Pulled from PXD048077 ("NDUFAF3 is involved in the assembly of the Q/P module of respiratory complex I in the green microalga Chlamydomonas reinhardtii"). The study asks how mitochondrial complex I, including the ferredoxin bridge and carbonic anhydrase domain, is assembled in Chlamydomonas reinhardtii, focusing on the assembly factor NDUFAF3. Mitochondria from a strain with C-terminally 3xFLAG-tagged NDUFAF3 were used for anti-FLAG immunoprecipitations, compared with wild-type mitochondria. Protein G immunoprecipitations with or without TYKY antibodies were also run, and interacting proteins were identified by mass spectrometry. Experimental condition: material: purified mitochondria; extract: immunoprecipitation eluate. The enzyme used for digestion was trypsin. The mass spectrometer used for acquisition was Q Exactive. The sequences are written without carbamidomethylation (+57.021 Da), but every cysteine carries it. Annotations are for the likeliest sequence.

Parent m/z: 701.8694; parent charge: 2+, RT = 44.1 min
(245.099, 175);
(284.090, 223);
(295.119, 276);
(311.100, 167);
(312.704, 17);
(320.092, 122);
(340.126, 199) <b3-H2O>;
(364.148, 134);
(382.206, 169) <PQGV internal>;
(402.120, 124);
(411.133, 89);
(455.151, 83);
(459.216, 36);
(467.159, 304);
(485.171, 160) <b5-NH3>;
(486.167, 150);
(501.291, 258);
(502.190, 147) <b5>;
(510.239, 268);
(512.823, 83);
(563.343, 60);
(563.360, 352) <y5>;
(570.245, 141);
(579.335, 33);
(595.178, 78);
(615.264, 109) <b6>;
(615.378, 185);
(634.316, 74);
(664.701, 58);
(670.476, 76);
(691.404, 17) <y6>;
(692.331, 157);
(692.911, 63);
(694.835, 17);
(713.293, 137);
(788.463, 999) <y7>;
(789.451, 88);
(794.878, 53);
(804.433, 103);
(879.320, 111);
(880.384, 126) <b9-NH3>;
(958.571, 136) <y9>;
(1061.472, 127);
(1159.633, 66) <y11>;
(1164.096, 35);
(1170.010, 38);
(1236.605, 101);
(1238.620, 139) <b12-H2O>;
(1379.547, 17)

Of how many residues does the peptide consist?
Residue count: 13.

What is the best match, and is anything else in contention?
QDNSGIPQGVFIK, 0.99

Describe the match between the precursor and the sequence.
We calculate m/z 701.8699, so the error is -0.7 ppm.